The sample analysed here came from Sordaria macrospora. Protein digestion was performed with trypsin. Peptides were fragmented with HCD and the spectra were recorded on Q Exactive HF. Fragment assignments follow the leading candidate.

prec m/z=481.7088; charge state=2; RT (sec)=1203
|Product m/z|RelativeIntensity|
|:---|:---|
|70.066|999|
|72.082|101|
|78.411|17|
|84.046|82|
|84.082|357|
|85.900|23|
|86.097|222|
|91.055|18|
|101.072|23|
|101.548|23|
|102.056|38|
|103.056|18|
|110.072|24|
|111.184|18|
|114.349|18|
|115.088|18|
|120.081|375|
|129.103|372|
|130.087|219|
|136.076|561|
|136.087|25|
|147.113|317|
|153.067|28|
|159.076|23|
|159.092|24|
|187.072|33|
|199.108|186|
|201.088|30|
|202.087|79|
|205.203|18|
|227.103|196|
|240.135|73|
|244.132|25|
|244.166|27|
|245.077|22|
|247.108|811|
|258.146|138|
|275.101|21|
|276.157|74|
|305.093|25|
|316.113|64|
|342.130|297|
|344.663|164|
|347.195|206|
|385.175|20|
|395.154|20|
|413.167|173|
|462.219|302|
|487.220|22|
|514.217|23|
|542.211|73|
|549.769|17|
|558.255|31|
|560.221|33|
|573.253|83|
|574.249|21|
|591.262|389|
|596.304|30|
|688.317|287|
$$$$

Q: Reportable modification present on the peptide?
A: Yes. Present: cyclisation to pyroglutamate on the N-terminus.

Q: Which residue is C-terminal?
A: Lysine, K.

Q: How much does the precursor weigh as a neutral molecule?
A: 961.403 Da, the result of (m/z minus 1.00728) times 2.

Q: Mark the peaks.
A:
ion	m/z
immonium P	70.066
a1	84.046
immonium K-NH3	84.082
immonium Q	101.072
immonium E	102.056
y1-H2O	129.103
y1-NH3	130.087
immonium Y	136.076
y1	147.113
int DA-CO	159.076
int DA	187.072
int PE-CO	199.108
int AE	201.088
int PE	227.103
int ED	245.077
a2	247.108
y2-H2O	258.146
b2	275.101
y2	276.157
int EDA	316.113
int PED	342.130
y6 2+	344.663
y3	347.195
int PEDA	413.167
y4	462.219
int PEDAE	542.211
y5-H2O	573.253
y5	591.262
y6	688.317

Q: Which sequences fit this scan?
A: [Gln->pyro-Glu]-QYPEDAEK
P(correct): 0.99
Lower-ranked matches: none close

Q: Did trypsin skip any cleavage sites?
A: It has none.

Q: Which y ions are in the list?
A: y1, y2, y3, y4, y5 and y6.

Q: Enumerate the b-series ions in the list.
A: b2.